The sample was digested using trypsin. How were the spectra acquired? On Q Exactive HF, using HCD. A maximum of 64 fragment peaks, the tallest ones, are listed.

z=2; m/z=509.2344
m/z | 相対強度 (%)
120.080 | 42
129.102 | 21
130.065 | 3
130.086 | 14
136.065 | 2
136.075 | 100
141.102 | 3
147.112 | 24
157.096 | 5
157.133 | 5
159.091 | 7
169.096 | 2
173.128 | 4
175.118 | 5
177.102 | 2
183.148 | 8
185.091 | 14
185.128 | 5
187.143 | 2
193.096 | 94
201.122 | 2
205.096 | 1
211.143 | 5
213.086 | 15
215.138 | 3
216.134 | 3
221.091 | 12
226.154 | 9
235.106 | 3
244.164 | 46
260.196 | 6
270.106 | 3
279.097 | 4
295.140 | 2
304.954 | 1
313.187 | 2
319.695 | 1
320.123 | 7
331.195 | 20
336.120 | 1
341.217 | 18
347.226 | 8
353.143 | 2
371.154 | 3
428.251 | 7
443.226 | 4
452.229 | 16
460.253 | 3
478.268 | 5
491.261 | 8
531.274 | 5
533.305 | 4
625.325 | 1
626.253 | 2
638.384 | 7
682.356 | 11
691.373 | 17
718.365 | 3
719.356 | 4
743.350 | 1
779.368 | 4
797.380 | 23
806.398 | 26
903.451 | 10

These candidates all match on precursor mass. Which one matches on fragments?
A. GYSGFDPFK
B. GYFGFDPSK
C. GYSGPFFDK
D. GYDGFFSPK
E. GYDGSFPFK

The peptide is GYDGFFSPK (D). Number of matched b and y ions: 3 for A, 4 for B, 3 for C, 9 for D and 6 for E.

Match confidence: 99%
Ions assigned:
| m/z | ion |
|---|---|
| 136.075 | Y immonium |
| 193.096 | a2 |
| 244.164 | y2 |
| 120.080 | F immonium |
| 147.112 | y1 |
| 797.380 | y7 |
| 129.102 | y1-H2O |
| 331.195 | y3 |
| 130.086 | y1-NH3 |
| 185.091 | int(SP) |
| 221.091 | b2 |
| 682.356 | y6 |
| 226.154 | y2-H2O |
| 320.123 | int(DGF) |
| 478.268 | y4 |
| 157.096 | int(SP-CO) |
| 779.368 | y7-H2O |
| 279.097 | int(YD) |
| 235.106 | int(FS) |
| 460.253 | y4-H2O |
| 313.187 | y3-H2O |
| 295.140 | int(FF) |
| 177.102 | int(GF-CO) |
| 625.325 | y5 |
| 336.120 | b3 |
| 205.096 | int(GF) |
Apparently also in the isolation window: LPDGTWSLK [z=2] - b2 211.143, y2 260.196, y3 347.226, y4 533.305, y6 691.373, y7 806.398, y8 903.451